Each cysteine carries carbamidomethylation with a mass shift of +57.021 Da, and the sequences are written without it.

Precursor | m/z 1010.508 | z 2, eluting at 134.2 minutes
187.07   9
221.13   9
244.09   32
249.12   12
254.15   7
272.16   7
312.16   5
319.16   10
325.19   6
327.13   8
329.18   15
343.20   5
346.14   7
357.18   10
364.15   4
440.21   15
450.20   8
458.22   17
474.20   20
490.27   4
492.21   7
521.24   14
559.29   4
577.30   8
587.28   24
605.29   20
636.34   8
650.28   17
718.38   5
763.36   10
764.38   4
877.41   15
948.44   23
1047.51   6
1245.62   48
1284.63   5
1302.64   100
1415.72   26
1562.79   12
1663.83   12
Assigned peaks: y_3 319.16 | y_4 450.20 | y_5 521.24 | y_6 650.28 | y_7 763.36 | y_8 877.41 | y_9 948.44 | y_10 1047.51 | y_12 1245.62 | y_13 1302.64 | y_14 1415.72 | y_15 1562.79 | y_16 1663.83 | b_2 187.07 | b_3 244.09 | b_4 357.18 | b_5 458.22 | b_6 605.29 | b_7 718.38 | y_13-H2O 1284.63 | b_5-H2O 440.21 | b_6-H2O 587.28 | a_4 329.18 | a_6 577.30 | internal TF-CO 221.13 | internal TF 249.12 | internal GIT-H2O 254.15 | internal GIT 272.16 | internal AGIT 343.20
Top candidate: DAGITFIGPTVANIEAMGDK [99%]
Mods: none
Formula: C88H142N22O30S
Monoisotopic mass: 2018.9983 Da
Protein: Acetyl-CoA carboxylase biotin carboxylase subunit (B9G79_00425, A0A1Z3N3U8)
Protein positions: 99-118

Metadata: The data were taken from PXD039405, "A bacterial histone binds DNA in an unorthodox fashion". Sample details: organism: Bdellovibrio bacteriovorus; material: cells; extract: whole cell extract; method: Q Exactive, HCD, 120 min gradient. Digestion protease: trypsin. Fragmentation used: HCD.